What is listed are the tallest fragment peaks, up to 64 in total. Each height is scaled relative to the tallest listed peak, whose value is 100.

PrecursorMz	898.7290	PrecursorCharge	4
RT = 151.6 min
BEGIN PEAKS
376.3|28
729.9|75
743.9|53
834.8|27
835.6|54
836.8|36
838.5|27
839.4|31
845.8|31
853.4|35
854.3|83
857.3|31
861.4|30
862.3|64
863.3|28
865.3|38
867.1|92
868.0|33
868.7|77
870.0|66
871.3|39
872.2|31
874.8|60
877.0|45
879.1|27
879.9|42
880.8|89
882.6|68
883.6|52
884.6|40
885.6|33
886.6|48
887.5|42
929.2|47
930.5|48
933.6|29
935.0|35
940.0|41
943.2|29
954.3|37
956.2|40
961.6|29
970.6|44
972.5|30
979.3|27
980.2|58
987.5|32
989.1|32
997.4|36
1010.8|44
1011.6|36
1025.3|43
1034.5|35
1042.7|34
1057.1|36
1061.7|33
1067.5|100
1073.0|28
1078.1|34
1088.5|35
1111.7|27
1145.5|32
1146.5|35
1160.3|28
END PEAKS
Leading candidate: [+229.1629]-IPNVDVLVGYADIHGDLLPINNDDNYHK[+229.1629], probable
Mods: a TMT 6/10/11-plex tag on the N-terminus and a TMT 6/10/11-plex tag on K28 | Formula: C156[13C]8H253N39[15N]2O49 | Monoisotopic mass: 3590.8775 Da | Precursor error: +2.6 ppm | Intensity explained: 10% | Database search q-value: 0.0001 | Species: Homo sapiens | Neutral mass: 3590.887 Da
Ions assigned: 376.3 is y(1); 929.2 is y(14) 2+; 997.4 is y(15) 2+; 1111.7 is y(17) 2+; 838.5 is y(20) 3+; 868.7 is b(14) 2+; 1073.0 is b(27) 3+

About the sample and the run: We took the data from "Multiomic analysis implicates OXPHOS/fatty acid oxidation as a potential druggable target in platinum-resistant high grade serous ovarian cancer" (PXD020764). The biological source of the sample is Homo sapiens. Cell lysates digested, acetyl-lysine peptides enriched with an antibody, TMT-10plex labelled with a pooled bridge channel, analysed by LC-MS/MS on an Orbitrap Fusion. Protease: trypsin. The instrument was Orbitrap Fusion, and the fragmentation method was CID. The fragment scans are low resolution (about ±0.5 m/z).